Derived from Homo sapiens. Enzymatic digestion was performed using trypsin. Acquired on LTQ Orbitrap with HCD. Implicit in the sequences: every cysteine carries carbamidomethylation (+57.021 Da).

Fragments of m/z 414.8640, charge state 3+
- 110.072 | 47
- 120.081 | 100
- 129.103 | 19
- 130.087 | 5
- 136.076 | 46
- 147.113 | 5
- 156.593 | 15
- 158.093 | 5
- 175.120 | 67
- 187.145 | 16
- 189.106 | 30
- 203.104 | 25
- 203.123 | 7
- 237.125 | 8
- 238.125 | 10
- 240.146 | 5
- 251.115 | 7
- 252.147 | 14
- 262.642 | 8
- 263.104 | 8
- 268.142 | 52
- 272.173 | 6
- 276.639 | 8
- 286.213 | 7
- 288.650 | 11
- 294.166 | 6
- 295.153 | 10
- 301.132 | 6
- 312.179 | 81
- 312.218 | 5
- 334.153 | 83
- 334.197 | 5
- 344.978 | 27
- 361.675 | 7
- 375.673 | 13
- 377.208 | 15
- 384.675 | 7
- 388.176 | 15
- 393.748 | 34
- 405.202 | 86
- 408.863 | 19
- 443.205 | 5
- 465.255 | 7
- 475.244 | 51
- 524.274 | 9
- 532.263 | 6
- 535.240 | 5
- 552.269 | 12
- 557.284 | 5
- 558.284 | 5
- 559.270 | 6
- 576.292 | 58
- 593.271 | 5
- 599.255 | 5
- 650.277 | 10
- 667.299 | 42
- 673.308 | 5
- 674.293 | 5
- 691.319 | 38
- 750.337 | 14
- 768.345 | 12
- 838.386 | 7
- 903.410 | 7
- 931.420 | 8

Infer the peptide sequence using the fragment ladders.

Converting the precursor at m/z 414.8640 (3+) to neutral mass gives 1241.570 Da.

Starting from water plus a proton (19.018), the y series reads from the C-terminus:
y1 175.120: +156.102 = R
y2 312.179: +137.059 = H
y3 475.244: +163.065 = Y
y4 576.292: +101.048 = T
y5 691.319: +115.027 = D
y6 838.386: +147.067 = F
Spacing between the final y ion and MH+: 404.19 = residues not identified by this step

Starting from a proton (1.007), the b series reads from the N-terminus:
b ion 268.142: +267.135 = residues not identified by this step
b ion 405.202: +137.060 = H
b ion 552.269: +147.067 = F
b ion 667.299: +115.030 = D
b ion 768.345: +101.046 = T
Step from the last b ion to MH+ less water: 456.22 = residues not identified by this step

These singly charged ions give only part of the sequence: (267.135 Da)HFDTYHR.

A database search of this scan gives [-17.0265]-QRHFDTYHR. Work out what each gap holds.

[-17.0265]-QR accounts for the 267.135 gap (calc. 267.133).
Peptide mass: 1241.569 Da (calculated).

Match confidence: firm, 99%
Annotation:
175.12 y1
312.18 y2
156.59 y2²⁺
475.24 y3
238.13 y3²⁺
576.29 y4
288.65 y4²⁺
691.32 y5
838.39 y6
268.14 b2
405.20 b3
203.10 b3²⁺
552.27 b4
276.64 b4²⁺
667.30 b5
334.15 b5²⁺
768.35 b6
384.68 b6²⁺
158.09 y1-NH3
294.17 y2-H2O
295.15 y2-NH3
558.28 y4-H2O
559.27 y4-NH3
673.31 y5-H2O
674.29 y5-NH3
251.12 b2-NH3
388.18 b3-NH3
535.24 b4-NH3
650.28 b5-NH3
750.34 b6-H2O
375.67 b6-H2O²⁺
240.15 a2
377.21 a3
524.27 a4
408.86 precursor-H2O³⁺
263.10 internal-FD
301.13 internal-YH
110.07 imm(H)
120.08 imm(F)
136.08 imm(Y)